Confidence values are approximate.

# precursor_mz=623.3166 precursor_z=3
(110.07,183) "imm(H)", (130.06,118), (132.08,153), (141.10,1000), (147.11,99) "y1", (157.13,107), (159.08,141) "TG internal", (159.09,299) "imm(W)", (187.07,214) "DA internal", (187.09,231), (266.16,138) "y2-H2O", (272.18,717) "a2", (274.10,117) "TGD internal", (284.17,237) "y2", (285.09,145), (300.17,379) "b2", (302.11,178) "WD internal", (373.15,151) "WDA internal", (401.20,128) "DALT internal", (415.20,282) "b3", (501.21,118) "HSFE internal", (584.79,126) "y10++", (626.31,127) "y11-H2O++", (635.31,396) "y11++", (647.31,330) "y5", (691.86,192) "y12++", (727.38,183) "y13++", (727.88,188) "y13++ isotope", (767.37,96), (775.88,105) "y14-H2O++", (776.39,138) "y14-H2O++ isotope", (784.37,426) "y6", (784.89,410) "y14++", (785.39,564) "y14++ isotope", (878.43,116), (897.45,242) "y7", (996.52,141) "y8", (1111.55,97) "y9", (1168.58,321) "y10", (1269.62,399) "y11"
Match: LWDALTGDVLHSFEHK
Certainty: high
Next best: nothing close
Modified residues: none | Chemical formula: C86H126N22O25 | Calculated monoisotopic mass: 1866.9264 Da | Bond coverage: 12 of 15

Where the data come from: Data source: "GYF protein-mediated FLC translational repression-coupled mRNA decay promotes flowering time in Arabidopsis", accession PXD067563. The sample was obtained from Arabidopsis thaliana. Experimental condition: material: seedlings; time: 1 week old; genotype: gyf-1 complemented with pGYF1-GYF1-GFP; treatment: GFP-Trap pull-down; extract: GFP-Trap immunoprecipitate, on-bead digest. The protease here was trypsin. The peptide ions were fragmented by HCD; the mass spectrometer was Orbitrap Eclipse.